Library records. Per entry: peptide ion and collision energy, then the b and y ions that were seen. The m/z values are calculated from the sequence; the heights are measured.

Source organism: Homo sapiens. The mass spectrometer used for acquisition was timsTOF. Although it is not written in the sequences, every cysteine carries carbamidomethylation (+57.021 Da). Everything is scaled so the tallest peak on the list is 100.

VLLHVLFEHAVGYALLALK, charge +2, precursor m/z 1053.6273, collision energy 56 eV
    (326.244, 57) b_3
    (331.234, 65) y_3
    (463.303, 54) b_4
    (557.402, 7) y_5
    (562.371, 100) b_5
    (628.439, 40) y_6
    (675.455, 30) b_6
    (822.524, 17) b_7
    (848.524, 43) y_8
    (947.592, 72) y_9
    (951.566, 31) b_8
    (1018.630, 37) y_10
    (1088.625, 23) b_9
    (1155.688, 43) y_11
    (1284.731, 37) y_12
    (1549.853, 43) b_14

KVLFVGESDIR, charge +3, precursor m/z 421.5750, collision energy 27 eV
    (245.635, 52) y_4++
    (288.203, 44) y_2
    (341.255, 23) b_3
    (403.230, 54) y_3
    (488.323, 46) b_4
    (490.262, 32) y_4
    (587.392, 44) b_5
    (619.305, 25) y_5
    (644.413, 45) b_6
    (676.326, 100) y_6
    (775.394, 36) y_7

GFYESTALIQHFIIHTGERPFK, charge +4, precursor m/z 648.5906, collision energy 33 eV
    (391.234, 72) y_3
    (542.799, 80) y_9++
    (547.335, 100) y_4
    (676.378, 67) y_5
    (733.399, 73) y_6
    (741.404, 72) y_12++
    (805.434, 83) y_13++
    (810.925, 81) b_14++
    (834.447, 56) y_7
    (861.976, 77) y_14++
    (954.036, 92) y_16++
    (971.506, 51) y_8
    (1048.076, 69) y_18++
    (1084.590, 43) y_9
    (1112.597, 49) y_19++
    (1197.674, 19) y_10

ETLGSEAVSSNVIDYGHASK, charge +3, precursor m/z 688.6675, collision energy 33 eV
    (231.098, 46) b_2
    (344.182, 24) b_3
    (389.180, 56) y_7++
    (401.203, 54) b_4
    (445.722, 54) y_8++
    (495.256, 92) y_9++
    (499.262, 29) y_5
    (552.278, 15) y_10++
    (595.794, 62) y_11++
    (617.278, 44) b_6
    (639.310, 5) y_12++
    (662.326, 65) y_6
    (688.315, 29) b_7
    (688.844, 14) y_13++
    (724.362, 100) y_14++
    (777.353, 48) y_7
    (787.383, 29) b_8
    (788.884, 69) y_15++
    (832.400, 82) y_16++
    (860.910, 79) y_17++
    (890.437, 67) y_8
    (917.453, 45) y_18++
    (961.447, 7) b_10
    (967.976, 66) y_19++
    (989.505, 6) y_9
    (1103.548, 23) y_10
    (1174.559, 33) b_12
    (1190.580, 59) y_11
    (1277.612, 15) y_12

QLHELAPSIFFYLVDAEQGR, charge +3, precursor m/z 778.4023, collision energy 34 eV
    (360.199, 58) y_3
    (444.233, 42) y_8++
    (489.242, 60) y_4
    (495.274, 36) b_9++
    (525.764, 37) y_9++
    (560.279, 31) y_5
    (568.809, 61) b_10++
    (621.336, 35) b_5
    (642.343, 100) b_11++
    (675.306, 70) y_6
    (692.373, 26) b_6
    (723.874, 49) b_12++
    (774.374, 61) y_7
    (780.417, 25) b_13++
    (876.457, 39) b_8
    (887.458, 41) y_8
    (887.464, 44) b_15++
    (989.541, 29) b_9
    (1050.521, 25) y_9
    (1051.533, 27) b_18++
    (1136.610, 23) b_10
    (1197.590, 21) y_10
    (1283.678, 42) b_11
    (1344.658, 13) y_11

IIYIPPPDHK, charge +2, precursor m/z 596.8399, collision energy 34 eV
    (284.172, 45) y_2
    (390.239, 82) b_3
    (503.323, 49) b_4
    (593.304, 42) y_5
    (690.357, 100) y_6
    (697.428, 21) b_6
    (803.441, 35) y_7
    (909.508, 43) b_8
    (1046.567, 24) b_9

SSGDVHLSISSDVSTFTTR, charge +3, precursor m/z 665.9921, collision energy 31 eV
    (276.167, 47) y_2
    (347.120, 51) b_4
    (377.214, 39) y_3
    (448.727, 71) b_9++
    (492.243, 80) b_10++
    (524.283, 33) y_4
    (583.247, 35) b_6
    (593.273, 58) b_12++
    (607.307, 23) y_11++
    (625.330, 55) y_5
    (642.807, 43) b_13++
    (696.331, 15) b_7
    (712.362, 100) y_6
    (783.363, 49) b_8
    (811.431, 15) y_7
    (896.447, 59) b_9
    (911.453, 66) y_17++
    (926.458, 72) y_8
    (983.479, 57) b_10
    (1013.490, 47) y_9
    (1070.511, 7) b_11
    (1100.522, 42) y_10
    (1185.538, 34) b_12
    (1300.638, 28) y_12

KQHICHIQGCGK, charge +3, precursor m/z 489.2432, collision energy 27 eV
    (257.161, 67) b_2
    (364.165, 58) y_3
    (394.220, 54) b_3
    (400.198, 94) y_7++
    (402.700, 100) b_6++
    (421.186, 18) y_4
    (459.242, 72) b_7++
    (480.213, 50) y_8++
    (507.304, 32) b_4
    (536.755, 56) y_9++
    (549.245, 75) y_5
    (551.782, 32) b_9++
    (605.284, 49) y_10++
    (631.798, 63) b_10++
    (660.308, 56) b_11++
    (662.329, 70) y_6
    (667.334, 49) b_5
    (669.314, 92) y_11++
    (799.388, 44) y_7
    (804.393, 30) b_6
    (917.477, 32) b_7
    (959.419, 52) y_8
    (1072.503, 42) y_9

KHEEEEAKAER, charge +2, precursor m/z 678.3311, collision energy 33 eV
    (375.199, 100) y_3
    (574.331, 81) y_5
    (653.289, 79) b_5
    (782.332, 70) b_6
    (961.458, 41) y_8
    (1052.501, 90) b_9
    (1090.501, 92) y_9
    (1227.560, 17) y_10